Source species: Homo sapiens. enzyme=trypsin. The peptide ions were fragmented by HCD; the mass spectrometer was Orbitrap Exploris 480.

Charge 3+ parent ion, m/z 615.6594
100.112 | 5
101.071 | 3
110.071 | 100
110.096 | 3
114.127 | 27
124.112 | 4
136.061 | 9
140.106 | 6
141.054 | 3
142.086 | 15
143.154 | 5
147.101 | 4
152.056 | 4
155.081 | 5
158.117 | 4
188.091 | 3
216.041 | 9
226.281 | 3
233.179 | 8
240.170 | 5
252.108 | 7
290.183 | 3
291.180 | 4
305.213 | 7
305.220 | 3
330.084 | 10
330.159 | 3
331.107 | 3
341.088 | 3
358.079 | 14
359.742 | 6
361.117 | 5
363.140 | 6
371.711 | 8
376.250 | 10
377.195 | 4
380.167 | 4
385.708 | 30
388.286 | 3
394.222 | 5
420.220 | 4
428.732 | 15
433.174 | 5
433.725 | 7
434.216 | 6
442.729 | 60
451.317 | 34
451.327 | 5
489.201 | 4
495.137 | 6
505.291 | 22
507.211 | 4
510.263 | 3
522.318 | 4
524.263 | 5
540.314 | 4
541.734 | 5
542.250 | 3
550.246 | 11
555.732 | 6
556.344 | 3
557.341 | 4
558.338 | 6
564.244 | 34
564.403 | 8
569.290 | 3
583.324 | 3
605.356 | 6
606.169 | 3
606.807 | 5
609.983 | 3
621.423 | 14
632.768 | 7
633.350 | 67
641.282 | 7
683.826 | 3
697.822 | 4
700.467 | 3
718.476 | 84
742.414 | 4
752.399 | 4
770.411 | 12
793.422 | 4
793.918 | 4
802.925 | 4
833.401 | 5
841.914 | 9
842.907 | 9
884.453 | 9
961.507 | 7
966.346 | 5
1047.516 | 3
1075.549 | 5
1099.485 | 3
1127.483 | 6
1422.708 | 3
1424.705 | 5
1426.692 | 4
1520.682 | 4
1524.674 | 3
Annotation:
451.317: y1
564.403: y2
621.423: y3
718.476: y4
359.742: y4^2+
961.507: y5
1075.549: y6
606.807: y7^2+
376.250: b1
505.291: b2
633.350: b3
770.411: b4
385.708: b4^2+
884.453: b5
442.729: b5^2+
1127.483: b6
564.244: b6^2+
641.282: b8^2+
697.822: b9^2+
700.467: y4-18
752.399: b4-18
377.195: b4-17^2+
433.725: b5-18^2+
434.216: b5-17^2+
555.732: b6-17^2+
632.768: b8-17^2+
605.356: a3
742.414: a4
1099.485: a6
609.983: p-17^3+
155.081: internal-PG
252.108: internal-HN
330.084: internal-NY(+79.97)-28
341.088: internal-Y(+79.97)P
358.079: internal-NY(+79.97)
380.167: internal-QHN
495.137: internal-HNY(+79.97)
101.071: immonium Q
110.071: immonium H
216.041: immonium Y(ph)
305.213: whole tag
Assignment: (+304.21)-AEQHNY(+79.97)PGIK(+304.21)
Match probability: 99%
Elemental formula: C67[13C]14H128N17[15N]4O25P; Calculated monoisotopic mass: 1843.9479 Da; Precursor mass error: +4.6 ppm; Bond coverage: 9 of 9